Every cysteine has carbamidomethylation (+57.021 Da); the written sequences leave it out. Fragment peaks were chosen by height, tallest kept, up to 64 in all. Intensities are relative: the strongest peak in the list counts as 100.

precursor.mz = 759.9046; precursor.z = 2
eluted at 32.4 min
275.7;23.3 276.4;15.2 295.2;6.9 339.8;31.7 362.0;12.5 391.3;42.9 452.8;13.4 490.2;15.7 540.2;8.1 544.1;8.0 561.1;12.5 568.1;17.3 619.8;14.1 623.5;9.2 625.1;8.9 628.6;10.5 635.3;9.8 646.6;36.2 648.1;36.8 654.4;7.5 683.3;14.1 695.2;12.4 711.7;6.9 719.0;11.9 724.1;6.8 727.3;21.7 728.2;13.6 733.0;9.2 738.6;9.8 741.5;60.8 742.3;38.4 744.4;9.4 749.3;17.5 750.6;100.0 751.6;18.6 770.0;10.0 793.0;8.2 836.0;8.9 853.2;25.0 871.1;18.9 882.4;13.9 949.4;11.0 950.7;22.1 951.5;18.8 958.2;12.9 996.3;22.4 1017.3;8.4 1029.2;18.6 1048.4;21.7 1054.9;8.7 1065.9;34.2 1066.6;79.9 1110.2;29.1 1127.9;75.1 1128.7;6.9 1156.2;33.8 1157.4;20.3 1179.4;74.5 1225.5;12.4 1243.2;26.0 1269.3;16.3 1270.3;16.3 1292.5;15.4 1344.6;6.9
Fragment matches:
mz,ion
391.3,y3 +DTR
490.2,y4 +V
561.1,y5 +A
648.1,y6 +S
749.3,y7 +T
836.0,y8 +S
1066.6,y10 +DD
1179.4,y11 +L
1292.5,y12 +I
646.6,y12++
339.8,b3 +ILI
568.1,b5 +LD
683.3,b6 +D
871.1,b8 +ST
958.2,b9 +S
1029.2,b10 +A
1344.6,b13 +VDT
544.1,y5-NH3
853.2,b8-H2O
1225.5,b12-H2O
540.2,a5
750.6,precursor-H2O++
Proposed sequence: ILILDDSTSAVDTR [secure, 99%]
Modifications: none; Elemental formula: C64H111N17O25; Calculated mass: 1517.7937 Da; Precursor error: +0.6 ppm; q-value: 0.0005; From protein: ATP-binding cassette subfamily B protein (C8U37_103189, A0A2T5IPT7); Protein's organism: Trichococcus patagoniensis; Precursor neutral mass: 1517.795 Da

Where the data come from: The biological material was derived from Trichococcus patagoniensis. Sample details: strain: DSM 18806T; material: cells; treatment: growth at 30 °C; extract: French press lysate, in-gel tryptic digest; fraction: gel slice b. The enzyme used for digestion was trypsin. Fragment spectra were generated by CID and measured on LTQ Orbitrap. The fragment scans are low resolution (about ±0.5 m/z).